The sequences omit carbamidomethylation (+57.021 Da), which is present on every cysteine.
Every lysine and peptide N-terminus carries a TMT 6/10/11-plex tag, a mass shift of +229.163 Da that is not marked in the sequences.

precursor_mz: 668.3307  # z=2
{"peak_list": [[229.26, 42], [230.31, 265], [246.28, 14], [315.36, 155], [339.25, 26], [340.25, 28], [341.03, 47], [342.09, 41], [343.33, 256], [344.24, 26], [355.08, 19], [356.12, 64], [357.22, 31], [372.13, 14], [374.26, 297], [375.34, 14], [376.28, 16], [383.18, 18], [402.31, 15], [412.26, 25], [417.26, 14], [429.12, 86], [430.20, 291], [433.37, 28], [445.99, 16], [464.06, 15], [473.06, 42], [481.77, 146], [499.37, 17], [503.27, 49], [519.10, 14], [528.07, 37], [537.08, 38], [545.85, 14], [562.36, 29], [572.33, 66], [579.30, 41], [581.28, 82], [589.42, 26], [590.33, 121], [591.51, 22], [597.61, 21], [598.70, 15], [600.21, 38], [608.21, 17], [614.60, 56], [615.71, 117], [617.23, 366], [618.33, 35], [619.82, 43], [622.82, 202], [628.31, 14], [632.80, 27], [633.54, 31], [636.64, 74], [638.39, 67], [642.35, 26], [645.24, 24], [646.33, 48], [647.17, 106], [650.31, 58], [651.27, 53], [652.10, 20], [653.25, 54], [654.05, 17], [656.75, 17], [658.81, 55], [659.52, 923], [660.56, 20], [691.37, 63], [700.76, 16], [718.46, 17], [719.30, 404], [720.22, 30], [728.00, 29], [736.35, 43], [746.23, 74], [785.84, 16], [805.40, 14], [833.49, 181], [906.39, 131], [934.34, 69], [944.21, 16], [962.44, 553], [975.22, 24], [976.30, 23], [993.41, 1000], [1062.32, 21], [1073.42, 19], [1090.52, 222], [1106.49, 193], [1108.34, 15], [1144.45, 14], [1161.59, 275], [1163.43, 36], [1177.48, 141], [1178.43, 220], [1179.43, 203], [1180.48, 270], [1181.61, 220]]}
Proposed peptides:
1. ISCENEQAR (0.99)
Calculated monoisotopic mass: 1334.6452 Da | Error: +1.3 ppm | Explained intensity: 58% | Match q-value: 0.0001 | Protein match: Tyrosine-protein phosphatase non-receptor type 12 (Ptpn12, P35831) | Position in protein: 162-170 | Observed mass: 1334.647 Da | Order not shown by the fragments: none
Annotation: 993.41 y8; 659.52 prec-H2O++; 962.44 b6; 719.30 b4; 617.23 y5; 374.26 y3; 430.20 b2; 1161.59 b8; 343.33 b1; 1090.52 b7; 833.49 b5; 315.36 a1; 906.39 y7; 590.33 b3; 572.33 b3-H2O; 356.12 y3-H2O; 691.37 a4; 503.27 y4; 600.21 y5-NH3; 618.33 y5 isotope; 720.22 b4 isotope; 562.36 a3; 412.26 b2-H2O; 591.51 b3 isotope; 375.34 y3 isotope

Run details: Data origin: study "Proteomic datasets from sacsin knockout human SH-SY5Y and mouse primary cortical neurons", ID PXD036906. Sample origin: Mus musculus. Protease: trypsin. The fragments were produced by CID. Expect fragment mass errors of up to 0.5 m/z.